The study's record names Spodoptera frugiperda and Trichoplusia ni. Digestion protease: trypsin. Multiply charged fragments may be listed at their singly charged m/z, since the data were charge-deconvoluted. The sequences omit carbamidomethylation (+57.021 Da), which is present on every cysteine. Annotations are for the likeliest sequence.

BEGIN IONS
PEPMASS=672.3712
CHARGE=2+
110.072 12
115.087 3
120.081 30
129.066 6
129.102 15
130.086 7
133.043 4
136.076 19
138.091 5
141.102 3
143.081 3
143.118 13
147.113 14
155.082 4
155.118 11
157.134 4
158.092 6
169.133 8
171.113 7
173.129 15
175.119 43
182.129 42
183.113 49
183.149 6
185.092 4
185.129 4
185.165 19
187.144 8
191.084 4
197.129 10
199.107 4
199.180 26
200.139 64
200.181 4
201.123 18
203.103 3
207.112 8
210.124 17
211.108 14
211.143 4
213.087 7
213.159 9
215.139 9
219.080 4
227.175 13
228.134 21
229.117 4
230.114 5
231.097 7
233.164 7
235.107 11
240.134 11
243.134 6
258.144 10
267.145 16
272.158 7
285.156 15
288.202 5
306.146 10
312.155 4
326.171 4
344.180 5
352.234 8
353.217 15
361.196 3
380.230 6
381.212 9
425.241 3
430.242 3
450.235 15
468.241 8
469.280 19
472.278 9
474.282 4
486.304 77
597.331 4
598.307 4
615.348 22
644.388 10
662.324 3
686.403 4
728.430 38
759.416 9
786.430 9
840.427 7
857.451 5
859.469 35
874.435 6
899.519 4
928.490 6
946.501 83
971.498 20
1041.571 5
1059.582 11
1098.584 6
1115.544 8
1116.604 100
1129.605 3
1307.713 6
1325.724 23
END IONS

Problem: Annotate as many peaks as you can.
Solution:
ion	m/z
y1 +R	175.119
y2 +L	288.202
y4 +PT	486.304
y5 +E	615.348
y6 +L	728.430
y7 +M	859.469
y7²⁺	430.242
y8 +S	946.501
y9 +L	1059.582
y10 +G	1116.604
b2 +QV	228.134
b3 +G	285.156
y1-NH3	158.092
y4-NH3	469.280
y5-H2O	597.331
y8-H2O	928.490
y9-H2O	1041.571
b2-H2O	210.124
b2-NH3	211.108
b3-H2O	267.145
b4-H2O	380.230
b4-NH3	381.212
b5-NH3	468.241
b6-H2O	598.307
b8-H2O	840.427
a2	200.139
internal GL-CO	143.118
internal GL	171.113
internal LS-CO	173.129
internal LS-H2O	183.113
internal TL-CO	187.144
internal SM-CO	191.084
internal TL-H2O	197.129
internal PT	199.107
internal LS	201.123
internal TL	215.139
internal SM	219.080
internal GLS-H2O	240.134
internal LE	243.134
internal GLS	258.144

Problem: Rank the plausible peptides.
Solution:
- QVGLSMLEPTLR [confident]

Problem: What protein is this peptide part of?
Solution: Moesin/ezrin/radixin homolog 1 (LOC118262939, A0A9R0DUY4, Spodoptera frugiperda), residues 144 to 155 (shared; other genes: 2).

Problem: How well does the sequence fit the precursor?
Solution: That is an error of 0.0 ppm, since the calculated m/z is 672.3712.

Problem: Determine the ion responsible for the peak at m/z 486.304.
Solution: Identity of m/z 486.304: y4 - the last 4 residues (PTLR), charge 1+.

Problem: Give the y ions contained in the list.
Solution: y1, y2, y4, y5, y6, y7, y8, y9 and y10.